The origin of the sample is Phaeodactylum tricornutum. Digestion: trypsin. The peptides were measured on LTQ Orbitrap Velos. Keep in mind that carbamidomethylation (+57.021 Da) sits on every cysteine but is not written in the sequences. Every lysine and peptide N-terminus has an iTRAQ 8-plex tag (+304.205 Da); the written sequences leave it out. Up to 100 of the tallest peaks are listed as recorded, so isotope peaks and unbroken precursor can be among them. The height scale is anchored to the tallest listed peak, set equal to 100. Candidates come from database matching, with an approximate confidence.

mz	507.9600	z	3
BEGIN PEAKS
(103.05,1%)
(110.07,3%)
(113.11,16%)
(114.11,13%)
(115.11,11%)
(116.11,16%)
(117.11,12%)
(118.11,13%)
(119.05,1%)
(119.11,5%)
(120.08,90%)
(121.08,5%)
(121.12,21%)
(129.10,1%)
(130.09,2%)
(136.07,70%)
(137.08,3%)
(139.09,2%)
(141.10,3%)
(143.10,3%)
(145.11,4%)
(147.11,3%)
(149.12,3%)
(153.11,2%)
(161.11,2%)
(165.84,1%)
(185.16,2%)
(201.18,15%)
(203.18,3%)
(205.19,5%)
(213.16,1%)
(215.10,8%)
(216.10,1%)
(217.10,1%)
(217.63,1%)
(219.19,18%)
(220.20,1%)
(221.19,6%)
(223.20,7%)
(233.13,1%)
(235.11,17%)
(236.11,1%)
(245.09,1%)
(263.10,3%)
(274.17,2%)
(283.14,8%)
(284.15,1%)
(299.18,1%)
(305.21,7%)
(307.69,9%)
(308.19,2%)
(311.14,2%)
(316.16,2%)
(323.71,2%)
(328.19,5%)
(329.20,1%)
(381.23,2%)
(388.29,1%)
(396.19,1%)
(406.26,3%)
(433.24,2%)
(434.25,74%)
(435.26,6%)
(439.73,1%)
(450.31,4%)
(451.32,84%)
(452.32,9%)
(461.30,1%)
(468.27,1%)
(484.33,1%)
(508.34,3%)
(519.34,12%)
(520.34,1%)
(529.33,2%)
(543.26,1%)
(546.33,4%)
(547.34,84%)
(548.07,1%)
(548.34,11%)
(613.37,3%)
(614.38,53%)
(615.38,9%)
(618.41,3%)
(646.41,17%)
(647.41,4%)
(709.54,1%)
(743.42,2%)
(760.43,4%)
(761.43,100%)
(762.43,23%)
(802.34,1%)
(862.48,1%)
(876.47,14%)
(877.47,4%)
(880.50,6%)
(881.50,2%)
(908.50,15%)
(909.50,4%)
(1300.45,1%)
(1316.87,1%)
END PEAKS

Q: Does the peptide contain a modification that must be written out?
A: No reportable modification.

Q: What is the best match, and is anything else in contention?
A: ELVDFYK (0.99)

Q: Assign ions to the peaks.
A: reporter 113.11 | reporter 114.11 | reporter 115.11 | reporter 116.11 | reporter 117.11 | reporter 118.11 | reporter 119.11 | reporter 121.12 | imm(Y) 136.07 | imm(Y) M+1 137.08 | int LV-CO 185.16 | int LV 213.16 | int VD 215.10 | int DF-CO 235.11 | int DF-CO M+1 236.11 | int DF 263.10 | int FY-CO 283.14 | int FY-CO M+1 284.15 | y(2)-NH3++ 299.18 | tag ion 305.21 | y(2)++ 307.69 | y(2)++ M+1 308.19 | int FY 311.14 | int LVD 328.19 | y(3)++ 381.23 | a(1) 406.26 | b(1) 434.25 | b(1) M+1 435.26 | y(1) 451.32 | y(1) M+1 452.32 | a(2) 519.34 | a(2) M+1 520.34 | b(2)-H2O 529.33 | b(2) 547.34 | b(2) M+1 548.34 | y(2) 614.38 | y(2) M+1 615.38 | a(3) 618.41 | b(3) 646.41 | b(3) M+1 647.41 | b(4)-H2O 743.42 | b(4) 761.43 | b(4) M+1 762.43 | y(4) 876.47 | y(4) M+1 877.47 | a(5) 880.50 | a(5) M+1 881.50 | b(5) 908.50 | b(5) M+1 909.50

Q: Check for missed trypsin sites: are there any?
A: None.

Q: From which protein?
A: transketolase (PHATRDRAFT_29260, B7G5R3), residues 656 to 662.

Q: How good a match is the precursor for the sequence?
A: The theoretical value, m/z 507.9639, yields a relative error of -7.8 ppm.